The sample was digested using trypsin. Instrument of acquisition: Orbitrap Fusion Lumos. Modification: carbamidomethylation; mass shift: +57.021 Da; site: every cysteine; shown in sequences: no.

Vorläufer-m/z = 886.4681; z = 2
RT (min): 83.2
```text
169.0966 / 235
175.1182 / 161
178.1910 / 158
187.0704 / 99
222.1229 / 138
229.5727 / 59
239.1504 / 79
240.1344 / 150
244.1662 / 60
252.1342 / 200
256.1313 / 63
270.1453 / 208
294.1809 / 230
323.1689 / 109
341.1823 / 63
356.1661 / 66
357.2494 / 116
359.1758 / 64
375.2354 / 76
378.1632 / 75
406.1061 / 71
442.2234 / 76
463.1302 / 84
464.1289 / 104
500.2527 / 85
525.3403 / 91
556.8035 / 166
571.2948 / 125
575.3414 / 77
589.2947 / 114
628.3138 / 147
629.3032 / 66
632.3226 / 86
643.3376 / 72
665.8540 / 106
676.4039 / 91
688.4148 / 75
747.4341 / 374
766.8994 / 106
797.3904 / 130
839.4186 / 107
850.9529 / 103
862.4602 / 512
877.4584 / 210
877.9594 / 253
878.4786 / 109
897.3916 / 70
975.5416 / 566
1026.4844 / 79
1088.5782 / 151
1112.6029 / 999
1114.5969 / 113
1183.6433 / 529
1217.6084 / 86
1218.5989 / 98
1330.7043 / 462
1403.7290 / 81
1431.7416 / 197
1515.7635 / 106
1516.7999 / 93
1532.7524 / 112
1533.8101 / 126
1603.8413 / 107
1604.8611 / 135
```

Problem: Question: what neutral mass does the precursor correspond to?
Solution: 1770.922 Da; that is (m/z − 1.00728) times 2.

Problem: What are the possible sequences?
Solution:
- APATTFAHLDATTVLSR	0.99

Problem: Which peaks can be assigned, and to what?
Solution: b2 = 169.0966, y1 = 175.1182, DA internal = 187.0704, b3-H2O = 222.1229, b3 = 240.1344, PAT-H2O internal = 252.1342, PAT internal = 270.1453, b4-H2O = 323.1689, b4 = 341.1823, y3 = 375.2354, b5 = 442.2234, y10++ = 556.8035, b6-H2O = 571.2948, y5 = 575.3414, b6 = 589.2947, y12++ = 665.8540, y6 = 676.4039, y7 = 747.4341, y14++ = 766.8994, b8 = 797.3904, y16++ = 850.9529, y8 = 862.4602, p-H2O++ = 877.4584, p-NH3++ = 877.9594, y9 = 975.5416, y10 = 1112.6029, y11 = 1183.6433, y12 = 1330.7043, y13 = 1431.7416, y14-NH3 = 1515.7635, y15 = 1603.8413

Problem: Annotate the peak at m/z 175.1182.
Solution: m/z 175.1182 is due to y1, that is, the last residue (R), charge 1+.